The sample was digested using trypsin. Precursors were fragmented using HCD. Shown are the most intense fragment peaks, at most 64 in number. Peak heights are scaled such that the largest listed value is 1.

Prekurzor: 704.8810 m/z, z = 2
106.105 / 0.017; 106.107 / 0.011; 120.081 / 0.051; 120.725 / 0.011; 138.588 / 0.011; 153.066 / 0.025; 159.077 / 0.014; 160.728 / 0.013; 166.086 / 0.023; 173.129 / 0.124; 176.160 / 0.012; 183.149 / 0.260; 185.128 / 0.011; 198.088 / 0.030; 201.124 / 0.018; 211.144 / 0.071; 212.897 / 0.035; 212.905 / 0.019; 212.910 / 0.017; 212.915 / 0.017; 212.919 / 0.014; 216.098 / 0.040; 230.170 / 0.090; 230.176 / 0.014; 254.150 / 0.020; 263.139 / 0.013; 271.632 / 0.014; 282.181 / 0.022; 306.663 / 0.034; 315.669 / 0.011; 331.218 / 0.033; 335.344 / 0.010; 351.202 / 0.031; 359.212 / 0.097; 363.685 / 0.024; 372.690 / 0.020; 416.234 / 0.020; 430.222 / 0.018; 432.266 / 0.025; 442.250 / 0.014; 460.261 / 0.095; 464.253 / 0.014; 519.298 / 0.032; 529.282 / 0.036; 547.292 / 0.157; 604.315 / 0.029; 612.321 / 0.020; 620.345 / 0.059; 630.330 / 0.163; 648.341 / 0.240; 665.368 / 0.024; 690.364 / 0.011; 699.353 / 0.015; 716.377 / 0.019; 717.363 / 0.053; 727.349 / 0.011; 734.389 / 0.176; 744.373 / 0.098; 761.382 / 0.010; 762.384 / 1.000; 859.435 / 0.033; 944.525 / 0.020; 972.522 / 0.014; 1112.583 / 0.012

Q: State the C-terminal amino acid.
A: Phenylalanine, written F.

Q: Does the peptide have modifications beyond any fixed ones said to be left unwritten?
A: Reportable modification: yes; a TMT 6/10/11-plex tag on the N-terminus.

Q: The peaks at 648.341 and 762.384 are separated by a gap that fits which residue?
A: The distance between the peaks is 114.043, which fits the residue mass of asparagine (N), 114.043.

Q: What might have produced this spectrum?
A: {"(+229.16)-ETSTNPIASIF": "99%"}

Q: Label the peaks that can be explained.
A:
m/z 166.086: y1
m/z 359.212: b1
m/z 460.261: b2
m/z 547.292: b3
m/z 648.341: b4
m/z 762.384: b5
m/z 859.435: b6
m/z 972.522: b7
m/z 442.250: b2-H2O
m/z 529.282: b3-H2O
m/z 630.330: b4-H2O
m/z 744.373: b5-H2O
m/z 1112.583: b9-H2O
m/z 331.218: a1
m/z 432.266: a2
m/z 519.298: a3
m/z 620.345: a4
m/z 734.389: a5
m/z 944.525: a7
m/z 159.077: int. AS
m/z 173.129: int. SI-CO
m/z 183.149: int. PI-CO
m/z 185.128: int. IA
m/z 198.088: int. TN-H2O
m/z 201.124: int. SI
m/z 211.144: int. PI
m/z 216.098: int. TN
m/z 282.181: int. PIA
m/z 120.081: Imm-F
m/z 230.170: cleaved tag